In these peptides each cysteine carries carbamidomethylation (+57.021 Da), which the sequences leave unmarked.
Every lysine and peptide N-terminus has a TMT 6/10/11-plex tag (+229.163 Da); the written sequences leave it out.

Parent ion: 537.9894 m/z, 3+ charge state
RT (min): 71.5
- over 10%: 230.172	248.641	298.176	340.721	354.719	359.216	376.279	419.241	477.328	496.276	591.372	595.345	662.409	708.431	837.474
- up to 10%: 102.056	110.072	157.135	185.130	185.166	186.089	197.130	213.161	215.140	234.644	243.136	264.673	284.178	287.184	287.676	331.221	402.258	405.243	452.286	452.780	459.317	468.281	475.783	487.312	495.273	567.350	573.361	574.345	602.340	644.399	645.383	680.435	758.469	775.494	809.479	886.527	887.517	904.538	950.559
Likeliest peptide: EHVIELANTK
Estimated confidence: near certain
Other contenders: -
PTMs: only the fixed ones | Elemental formula: C66[13C]8H124N16[15N]2O21 | Mass error: +4.1 ppm | Intensity explained: 92% | Bond coverage: 9 of 9 | Taxon: Desulfitobacterium hafniense | Order not shown by the fragments: none
Annotated peaks:
102.06  E immonium
110.07  H immonium
157.14  int(LA-CO)
185.13  int(LA)
185.17  int(VI-CO)
186.09  int(AN)
213.16  int(VI)
215.14  int(IE-CO)
230.17  cleaved tag
243.14  int(IE)
248.64  b2++
287.18  y3-H2O++
287.68  y3-NH3++
298.18  b3++
331.22  a1
354.72  b4++
359.22  b1
376.28  y1
419.24  b5++
459.32  y2-H2O
468.28  a2
475.78  b6++
477.33  y2
496.28  b2
567.35  a3
573.36  y3-H2O
574.35  y3-NH3
591.37  y3
595.35  b3
644.40  y4-H2O
645.38  y4-NH3
662.41  y4
680.44  a4
708.43  b4
758.47  y5-NH3
775.49  y5
809.48  a5
837.47  b5
886.53  y6-H2O
887.52  y6-NH3
904.54  y6
950.56  b6

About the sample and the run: The sample was sourced from Desulfitobacterium hafniense DCB-2. Recorded for this sample: strain: DCB-2; material: cells; extract: OFF-Gel peptide fraction; fraction: 05. Digested with trypsin. Acquisition: HCD on Orbitrap Fusion Lumos.